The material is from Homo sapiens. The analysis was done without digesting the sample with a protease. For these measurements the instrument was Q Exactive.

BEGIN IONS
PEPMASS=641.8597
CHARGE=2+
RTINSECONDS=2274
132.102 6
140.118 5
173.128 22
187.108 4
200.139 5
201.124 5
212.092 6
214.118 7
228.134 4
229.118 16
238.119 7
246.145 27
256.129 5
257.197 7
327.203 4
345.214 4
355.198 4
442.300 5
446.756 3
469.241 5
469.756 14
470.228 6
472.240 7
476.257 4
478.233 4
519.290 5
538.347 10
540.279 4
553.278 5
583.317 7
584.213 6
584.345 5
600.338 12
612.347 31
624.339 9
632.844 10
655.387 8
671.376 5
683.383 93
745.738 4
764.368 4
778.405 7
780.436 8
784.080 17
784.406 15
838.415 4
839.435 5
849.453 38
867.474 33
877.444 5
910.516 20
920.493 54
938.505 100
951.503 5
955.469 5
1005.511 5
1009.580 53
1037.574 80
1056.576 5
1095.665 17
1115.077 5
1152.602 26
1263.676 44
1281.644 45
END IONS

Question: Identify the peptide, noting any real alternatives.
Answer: SPRTAVAPSAVNL
Match probability: 0.99
Could also be: none in contention

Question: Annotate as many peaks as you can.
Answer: 132.102 y1 | 246.145 y2 | 345.214 y3 | 600.338 y6 | 671.376 y7 | 612.347 b6 | 683.383 b7 | 780.436 b8 | 867.474 b9 | 938.505 b10 | 469.756 b10^2 | 1037.574 b11 | 519.290 b11^2 | 228.134 y2-18 | 229.118 y2-17 | 327.203 y3-18 | 849.453 b9-18 | 920.493 b10-18 | 655.387 a7 | 910.516 a10 | 1009.580 a11 | 214.118 int. VN | 238.119 int. APS-18 | 256.129 int. APS | 355.198 int. VAPS | 469.241 int. PSAVN